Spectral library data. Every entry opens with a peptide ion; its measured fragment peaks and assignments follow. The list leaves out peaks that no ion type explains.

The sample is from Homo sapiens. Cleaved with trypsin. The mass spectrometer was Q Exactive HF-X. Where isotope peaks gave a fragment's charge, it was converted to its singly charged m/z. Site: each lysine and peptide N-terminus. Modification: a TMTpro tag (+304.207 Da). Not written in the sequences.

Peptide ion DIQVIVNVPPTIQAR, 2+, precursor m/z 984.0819
158.093 (5) (y(1)-NH3+)
175.119 (39) (y(1)+)
305.214 (43) (tag ion)
409.245 (7) (int(PPTI))
420.242 (78) (b(1)+)
487.299 (6) (y(4)+)
505.332 (9) (a(2)+)
533.325 (20) (b(2)+)
537.304 (10) (int(PPTIQ))
608.341 (7) (int(PPTIQA))
633.389 (13) (a(3)+)
661.385 (72) (b(3)+)
732.459 (13) (a(4)+)
760.454 (59) (b(4)+)
764.445 (5) (y(7)-H2O+)
765.426 (42) (y(7)-NH3+)
782.453 (100) (y(7)+)
873.538 (45) (b(5)+)
881.524 (17) (y(8)+)
972.605 (16) (b(6)+)
975.080 (5) (p-H2O++)
975.573 (8) (p-NH3++)
978.542 (5) (y(9)-NH3+)
995.563 (34) (y(9)+)
1086.649 (26) (b(7)+)
1094.633 (43) (y(10)+)
1185.718 (19) (b(8)+)
1207.716 (52) (y(11)+)
1306.787 (36) (y(12)+)
1434.845 (29) (y(13)+)
1547.931 (57) (y(14)+)
Posterior probability: 99%

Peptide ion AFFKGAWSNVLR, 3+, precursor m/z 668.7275
112.087 (10) (immonium R-NH3)
120.081 (39) (immonium F)
158.093 (12) (y(1)-NH3+)
159.092 (34) (immonium W)
175.119 (98) (y(1)+)
271.177 (10) (y(2)-NH3+)
288.203 (16) (y(2)+)
305.214 (50) (tag ion)
348.257 (14) (a(1)+)
376.251 (35) (b(1)+)
484.289 (8) (y(4)-NH3+)
523.321 (20) (b(2)+)
551.849 (11) (b(4)++)
588.347 (14) (y(5)+)
615.880 (31) (b(6)++)
741.432 (8) (y(10)++)
774.425 (14) (y(6)+)
845.462 (12) (y(7)+)
902.485 (51) (y(8)+)
1159.715 (21) (b(5)+)
1617.908 (27) (b(9)+)
1628.927 (19) (y(11)+)
2004.172 (100) (p+)
Posterior probability: 99%

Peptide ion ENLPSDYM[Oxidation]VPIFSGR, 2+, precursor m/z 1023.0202
136.076 (6) (immonium Y)
175.119 (14) (y(1)+)
232.141 (8) (y(2)+)
300.119 (7) (int(PSD))
302.148 (13) (y(3)-NH3+)
305.214 (16) (tag ion)
319.172 (8) (y(3)+)
406.263 (11) (a(1)+)
434.257 (41) (b(1)+)
449.216 (11) (y(4)-NH3+)
466.241 (10) (y(4)+)
520.305 (13) (a(2)+)
548.301 (67) (b(2)+)
633.390 (45) (a(3)+)
659.351 (14) (y(6)-NH3+)
661.385 (76) (b(3)+)
676.378 (50) (y(6)+)
775.446 (15) (y(7)+)
858.485 (10) (y(8)-CH4SO+)
960.497 (34) (b(6)+)
1085.545 (17) (y(9)+)
1095.566 (13) (a(7)+)
1123.561 (11) (b(7)+)
1136.575 (7) (y(10)-CH4SO+)
1206.596 (13) (b(8)-CH4SO+)
1270.595 (7) (b(8)+)
1305.667 (10) (b(9)-CH4SO+)
1320.659 (100) (y(12)-CH4SO+)
1384.658 (17) (y(12)+)
1433.745 (14) (y(13)-CH4SO+)
1547.788 (25) (y(14)-CH4SO+)
2045.032 (18) (p+)
Posterior probability: 99%

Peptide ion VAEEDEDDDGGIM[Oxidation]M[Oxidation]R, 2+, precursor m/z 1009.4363
158.093 (7) (y(1)-NH3+)
175.119 (44) (y(1)+)
258.156 (8) (y(2)-CH4SO+)
305.214 (36) (tag ion)
376.288 (53) (a(1)+)
404.283 (100) (b(1)+)
475.321 (34) (b(2)+)
604.364 (37) (b(3)+)
632.319 (74) (y(6)-CH4SO+)
696.318 (22) (y(6)+)
733.407 (18) (b(4)+)
747.345 (32) (y(7)-CH4SO+)
848.433 (42) (b(5)+)
862.374 (12) (y(8)-CH4SO+)
977.478 (6) (b(6)+)
1092.501 (33) (b(7)+)
1106.441 (19) (y(10)-CH4SO+)
1207.529 (31) (b(8)+)
1322.556 (53) (b(9)+)
1436.603 (25) (b(11)+)
1549.686 (9) (b(12)+)
Posterior probability: 99%